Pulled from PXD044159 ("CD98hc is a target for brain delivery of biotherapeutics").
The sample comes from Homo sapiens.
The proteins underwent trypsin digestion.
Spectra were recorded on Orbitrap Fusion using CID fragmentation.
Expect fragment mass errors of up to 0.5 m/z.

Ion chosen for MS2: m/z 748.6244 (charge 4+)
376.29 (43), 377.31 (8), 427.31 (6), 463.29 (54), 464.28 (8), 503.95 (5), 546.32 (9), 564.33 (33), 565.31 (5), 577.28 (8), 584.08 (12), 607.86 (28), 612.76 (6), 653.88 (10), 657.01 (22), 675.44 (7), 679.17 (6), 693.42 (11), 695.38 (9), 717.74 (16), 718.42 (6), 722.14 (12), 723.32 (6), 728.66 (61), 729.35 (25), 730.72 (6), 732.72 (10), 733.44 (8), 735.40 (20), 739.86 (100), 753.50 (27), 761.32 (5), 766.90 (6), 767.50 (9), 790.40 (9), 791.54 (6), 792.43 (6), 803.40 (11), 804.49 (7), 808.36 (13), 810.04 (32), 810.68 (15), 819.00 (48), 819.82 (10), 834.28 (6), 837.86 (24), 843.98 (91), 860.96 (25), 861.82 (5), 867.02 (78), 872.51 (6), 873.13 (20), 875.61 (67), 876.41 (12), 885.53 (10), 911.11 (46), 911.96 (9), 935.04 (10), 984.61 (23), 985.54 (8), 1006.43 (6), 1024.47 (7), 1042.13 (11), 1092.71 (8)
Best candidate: (tmt)-DQLEAHIQAAQAMLAM(ox)DTDETSK(tmt)
How sure: 99%
Bond coverage: 13 of 22
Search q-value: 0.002
Species: Homo sapiens
Residues whose order the peaks leave open: D1-A10
Annotation:
ion	m/z
y1	376.29
y2	463.29
y3	564.33
y4	693.42
y5	808.36
y7	1024.47
b10 2+	653.88
b11 2+	717.74
b12 2+	753.50
b13 2+	819.00
b14 2+	875.61
b15 2+	911.11
b16 2+	984.61
b17 2+	1042.13
b18 2+	1092.71
y3-H2O	546.32
y4-H2O	675.44
y5-H2O	790.40
y7-H2O	1006.43
b13-H2O 2+	810.04
y1 iso1	377.31
y2 iso1	464.28
y3 iso1	565.31
y5-H2O iso1	791.54